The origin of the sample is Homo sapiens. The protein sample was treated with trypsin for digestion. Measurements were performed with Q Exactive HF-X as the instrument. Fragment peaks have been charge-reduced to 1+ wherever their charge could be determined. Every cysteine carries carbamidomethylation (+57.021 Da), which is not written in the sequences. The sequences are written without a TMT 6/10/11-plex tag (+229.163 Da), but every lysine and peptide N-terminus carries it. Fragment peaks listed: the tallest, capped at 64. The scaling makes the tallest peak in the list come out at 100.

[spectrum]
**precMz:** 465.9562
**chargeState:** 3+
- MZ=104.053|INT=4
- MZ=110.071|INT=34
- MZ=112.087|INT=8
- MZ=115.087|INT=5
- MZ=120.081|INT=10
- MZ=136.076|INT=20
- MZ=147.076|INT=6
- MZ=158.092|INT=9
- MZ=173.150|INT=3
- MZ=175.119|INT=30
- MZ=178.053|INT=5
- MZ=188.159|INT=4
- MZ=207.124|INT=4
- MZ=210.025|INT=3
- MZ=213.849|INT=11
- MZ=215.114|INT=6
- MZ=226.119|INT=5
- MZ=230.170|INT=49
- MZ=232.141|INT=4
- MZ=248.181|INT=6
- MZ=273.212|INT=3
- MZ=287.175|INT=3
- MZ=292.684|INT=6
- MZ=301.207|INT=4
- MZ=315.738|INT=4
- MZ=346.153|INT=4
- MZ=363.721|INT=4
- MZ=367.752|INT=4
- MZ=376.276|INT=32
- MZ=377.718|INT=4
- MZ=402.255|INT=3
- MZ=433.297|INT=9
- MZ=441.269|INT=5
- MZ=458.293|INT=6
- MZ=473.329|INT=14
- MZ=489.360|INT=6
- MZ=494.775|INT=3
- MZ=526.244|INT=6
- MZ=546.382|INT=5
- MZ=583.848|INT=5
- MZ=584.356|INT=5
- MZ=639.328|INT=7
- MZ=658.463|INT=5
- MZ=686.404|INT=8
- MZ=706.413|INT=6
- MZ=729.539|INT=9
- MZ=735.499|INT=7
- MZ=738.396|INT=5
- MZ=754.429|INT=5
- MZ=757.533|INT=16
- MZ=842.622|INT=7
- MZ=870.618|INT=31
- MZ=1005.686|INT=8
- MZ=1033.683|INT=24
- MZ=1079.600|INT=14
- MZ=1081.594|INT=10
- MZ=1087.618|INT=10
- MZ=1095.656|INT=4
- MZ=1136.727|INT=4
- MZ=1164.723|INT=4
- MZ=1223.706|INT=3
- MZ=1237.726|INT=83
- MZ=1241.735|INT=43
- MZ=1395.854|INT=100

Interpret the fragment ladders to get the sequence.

Charge 3+ and m/z 465.9562 put the neutral mass of the precursor at 1394.847 Da.

Here is the y series, read from the C-terminus and starting from water plus a proton (19.018):
y1 175.119: +156.101 = R
y2 232.141: +57.022 = G
y4 526.244: +294.103 = possibly F + M(+15.99), or M + Y (order not shown)
y5 639.328: +113.084 = L/I
y6 738.396: +99.068 = V
y7 1095.656: +357.260 = K(+229.16)
Delta mass, final y ion to intact peptide (MH+): 300.20 = A with the terminal +229.16

From the N-terminus, the b series, with one proton (1.007) as its origin:
b1 301.207: +300.200 = A with the terminal +229.16
b2 658.463: +357.256 = K(+229.16)
b3 757.533: +99.070 = V
b4 870.618: +113.085 = L/I
b5 1033.683: +163.065 = Y
b6 1164.723: +131.040 = M
From the final b ion to the full peptide (MH+, water subtracted): 213.12 = possibly G + R, or N + V (order not shown)

Match = AKVIYMGR, mass (calc.) = 1394.847 Da. These steps cannot tell L from I.

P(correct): 99%
Peaks accounted for: 175.119 = y1, 232.141 = y2, 526.244 = y4, 639.328 = y5, 738.396 = y6, 1095.656 = y7, 301.207 = b1, 658.463 = b2, 757.533 = b3, 870.618 = b4, 1033.683 = b5, 1164.723 = b6, 158.092 = y1-NH3, 215.114 = y2-NH3, 346.153 = y3-NH3, 273.212 = a1, 729.539 = a3, 842.622 = a4, 1005.686 = a5, 1136.727 = a6, 1395.854 = p, 104.053 = Imm-M, 112.087 = Imm-R-NH3, 136.076 = Imm-Y, 230.170 = whole tag